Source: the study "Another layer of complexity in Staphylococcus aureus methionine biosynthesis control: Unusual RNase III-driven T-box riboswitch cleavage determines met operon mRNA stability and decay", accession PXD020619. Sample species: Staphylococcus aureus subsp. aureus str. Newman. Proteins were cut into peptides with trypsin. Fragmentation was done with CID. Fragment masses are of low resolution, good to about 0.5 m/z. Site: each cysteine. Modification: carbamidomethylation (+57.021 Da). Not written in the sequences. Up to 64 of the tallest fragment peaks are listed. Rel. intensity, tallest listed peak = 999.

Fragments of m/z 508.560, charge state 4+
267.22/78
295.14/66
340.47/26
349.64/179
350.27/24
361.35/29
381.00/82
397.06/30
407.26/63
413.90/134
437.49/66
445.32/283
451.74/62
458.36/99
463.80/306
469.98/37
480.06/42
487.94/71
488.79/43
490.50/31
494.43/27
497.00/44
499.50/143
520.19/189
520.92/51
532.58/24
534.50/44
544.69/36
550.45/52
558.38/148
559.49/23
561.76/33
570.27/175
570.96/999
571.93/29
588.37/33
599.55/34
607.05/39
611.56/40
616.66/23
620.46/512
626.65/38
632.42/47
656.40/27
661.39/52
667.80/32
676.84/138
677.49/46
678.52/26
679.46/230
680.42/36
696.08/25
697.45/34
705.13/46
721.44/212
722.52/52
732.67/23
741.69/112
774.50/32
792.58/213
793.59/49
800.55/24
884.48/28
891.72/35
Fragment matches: 463.80 [y7(2+)]; 520.19 [y8(2+) +L]; 570.96 [y9(2+) +T]; 381.00 [y9(3+)]; 620.46 [y10(2+) +V]; 676.84 [y11(2+) +I]; 741.69 [y12(2+) +E]; 350.27 [b3 +K[Label:13C(6)15N(2)]VN]; 550.45 [b5 +SL]; 679.46 [b6 +E]; 792.58 [b7 +I]; 891.72 [b8 +V]; 680.42 [b6 13C]; 793.59 [b7 13C]
Likeliest peptide: K[Label:13C(6)15N(2)]VNSLEIVTLLDK[Label:13C(6)15N(2)]PNR[Label:13C(6)15N(4)]R[Label:13C(6)15N(4)]
ID confidence: confident
Mods: a heavy SILAC label on K1, a heavy SILAC label on K13, a heavy SILAC label on R16 and a heavy SILAC label on R17; Bond coverage: 7 of 16; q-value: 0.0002; Protein match: Hypoxanthine-guanine phosphoribosyltransferase (hpt, P65827); Protein's organism: Staphylococcus aureus; Observed mass: 2030.211 Da; Order not shown by the fragments: K1-N3, S4-L5, L11-R17